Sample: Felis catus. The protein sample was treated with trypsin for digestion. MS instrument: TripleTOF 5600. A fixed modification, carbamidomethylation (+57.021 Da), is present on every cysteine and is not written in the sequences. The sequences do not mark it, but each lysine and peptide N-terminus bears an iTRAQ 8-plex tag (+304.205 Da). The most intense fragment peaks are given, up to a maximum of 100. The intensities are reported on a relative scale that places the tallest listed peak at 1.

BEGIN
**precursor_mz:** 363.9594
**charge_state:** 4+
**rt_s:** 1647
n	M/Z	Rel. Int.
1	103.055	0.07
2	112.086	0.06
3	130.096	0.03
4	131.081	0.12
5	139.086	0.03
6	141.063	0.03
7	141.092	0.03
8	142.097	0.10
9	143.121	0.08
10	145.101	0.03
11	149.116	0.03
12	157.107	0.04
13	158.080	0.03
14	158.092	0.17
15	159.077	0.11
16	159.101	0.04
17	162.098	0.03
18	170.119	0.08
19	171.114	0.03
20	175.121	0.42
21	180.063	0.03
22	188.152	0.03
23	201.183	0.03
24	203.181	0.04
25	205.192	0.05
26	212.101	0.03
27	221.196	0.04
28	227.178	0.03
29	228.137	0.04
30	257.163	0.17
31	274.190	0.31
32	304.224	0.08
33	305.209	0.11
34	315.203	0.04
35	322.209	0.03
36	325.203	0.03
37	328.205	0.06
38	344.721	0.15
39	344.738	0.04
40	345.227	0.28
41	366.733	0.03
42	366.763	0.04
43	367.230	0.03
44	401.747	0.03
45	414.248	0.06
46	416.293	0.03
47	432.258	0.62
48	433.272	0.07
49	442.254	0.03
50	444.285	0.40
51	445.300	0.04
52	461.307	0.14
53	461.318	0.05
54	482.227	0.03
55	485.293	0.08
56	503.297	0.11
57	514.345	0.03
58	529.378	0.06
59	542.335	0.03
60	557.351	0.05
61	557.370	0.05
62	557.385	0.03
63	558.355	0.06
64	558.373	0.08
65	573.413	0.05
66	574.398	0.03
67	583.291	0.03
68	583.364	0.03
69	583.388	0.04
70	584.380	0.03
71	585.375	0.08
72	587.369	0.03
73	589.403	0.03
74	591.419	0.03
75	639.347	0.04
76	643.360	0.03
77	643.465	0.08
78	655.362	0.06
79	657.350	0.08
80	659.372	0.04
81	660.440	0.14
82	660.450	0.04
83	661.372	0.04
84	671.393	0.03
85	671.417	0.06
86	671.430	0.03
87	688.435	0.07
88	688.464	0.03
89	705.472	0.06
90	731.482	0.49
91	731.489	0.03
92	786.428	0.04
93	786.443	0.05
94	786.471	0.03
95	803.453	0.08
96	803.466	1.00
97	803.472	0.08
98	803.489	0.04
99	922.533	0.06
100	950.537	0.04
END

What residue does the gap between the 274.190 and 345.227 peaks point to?
Taking the difference yields 71.037, in agreement with alanine (A), residue mass 71.037.

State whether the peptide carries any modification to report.
None.

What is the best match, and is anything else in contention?
1) RLNDFASAVR - very high

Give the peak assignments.
803.466 (b(4)) | 432.258 (y(4)) | 175.121 (y(1)) | 274.190 (y(2)) | 345.227 (y(3)) | 257.163 (y(2)-NH3) | 158.092 (y(1)-NH3) | 344.721 (b(3)++) | 131.081 (int AS-CO) | 159.077 (int AS) | 503.297 (y(5)) | 688.435 (b(3)) | 414.248 (y(4)-H2O) | 671.417 (b(3)-NH3) | 557.370 (b(2)-NH3) | 786.443 (b(4)-NH3) | 461.318 (b(1)) | 950.537 (b(5)) | 157.107 (y(1)-H2O) | 228.137 (int LN) | 660.450 (a(3)) | 171.114 (int AV) | 574.398 (b(2))

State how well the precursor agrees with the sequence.
Theory gives m/z 363.9611; the error is then -4.6 ppm.

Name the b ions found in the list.
b1, b2, b3, b4 and b5.